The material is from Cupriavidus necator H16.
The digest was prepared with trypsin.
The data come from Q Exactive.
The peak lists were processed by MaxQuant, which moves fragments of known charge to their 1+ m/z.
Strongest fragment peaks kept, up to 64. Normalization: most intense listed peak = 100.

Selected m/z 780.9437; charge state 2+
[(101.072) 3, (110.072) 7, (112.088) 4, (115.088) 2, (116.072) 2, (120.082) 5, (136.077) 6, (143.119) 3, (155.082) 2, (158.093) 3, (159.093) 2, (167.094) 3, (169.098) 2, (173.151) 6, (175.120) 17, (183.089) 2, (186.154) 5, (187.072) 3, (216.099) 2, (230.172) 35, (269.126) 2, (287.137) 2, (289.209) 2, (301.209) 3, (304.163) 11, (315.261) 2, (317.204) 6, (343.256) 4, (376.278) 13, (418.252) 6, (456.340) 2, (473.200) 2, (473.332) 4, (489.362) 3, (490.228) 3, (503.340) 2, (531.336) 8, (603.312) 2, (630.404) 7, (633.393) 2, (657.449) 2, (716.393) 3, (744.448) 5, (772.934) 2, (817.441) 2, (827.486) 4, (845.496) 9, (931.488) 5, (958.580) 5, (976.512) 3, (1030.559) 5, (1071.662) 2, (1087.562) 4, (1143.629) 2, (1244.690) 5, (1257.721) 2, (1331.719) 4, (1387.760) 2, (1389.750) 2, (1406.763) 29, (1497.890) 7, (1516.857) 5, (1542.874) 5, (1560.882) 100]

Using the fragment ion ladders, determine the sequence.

Taking the precursor at m/z 780.9437 with its charge of 2+, we get a neutral mass of 1559.873 Da.

y series, C-terminal end first, starting from the mass of water plus a proton (19.018):
y1 175.120: +156.102 = R
y2 304.163: +129.043 = E
y? 490.228: +186.065 = possibly W, or A + D, or E + G
y? 603.312: +113.084 = L/I
y? 716.393: +113.081 = L/I
y? 817.441: +101.048 = T
y? 931.488: +114.047 = N
y? 1030.559: +99.071 = V
y? 1143.629: +113.070 = L/I
y? 1244.690: +101.061 = T
Last y -> MH+ (whole peptide): 316.19 = S with the terminal +229.16

b ladder, starting at 1.007 for a proton, read from the N-terminus:
b1 317.204: +316.197 = S with the terminal +229.16
b2 418.252: +101.048 = T
b3 531.336: +113.084 = L/I
b4 630.404: +99.068 = V
b5 744.448: +114.044 = N
b6 845.496: +101.048 = T
b7 958.580: +113.084 = L/I
b8 1071.662: +113.082 = L/I
b10 1257.721: +186.059 = possibly A + D, or E + G
How far from the last b ion to MH+ minus water? 285.15 = possibly E + R, or V + W

Reading, N- to C-terminus: (+229.16)-STLVNTLL[gap 186.059]ER (unresolved stretches are given as masses). Leu and Ile weigh the same, so both are written L.

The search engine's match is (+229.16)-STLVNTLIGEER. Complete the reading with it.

GE weighs 186.064, for the gap of 186.059.
Its calculated mass is 1559.872 Da, and the precursor gives 1559.873.

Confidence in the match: 0.99
Peak annotations: 112.088 = R-17 immonium, 158.093 = y1-17, 175.120 = y1, 230.172 = cleaved tag, 287.137 = y2-17, 289.209 = a1, 304.163 = y2, 317.204 = b1, 418.252 = b2, 473.200 = y4-17, 490.228 = y4, 503.340 = a3, 531.336 = b3, 603.312 = y5, 630.404 = b4, 716.393 = y6, 744.448 = b5, 817.441 = y7, 827.486 = b6-18, 845.496 = b6, 931.488 = y8, 958.580 = b7, 1030.559 = y9, 1071.662 = b8, 1143.629 = y10, 1244.690 = y11, 1257.721 = b10, 1560.882 = parent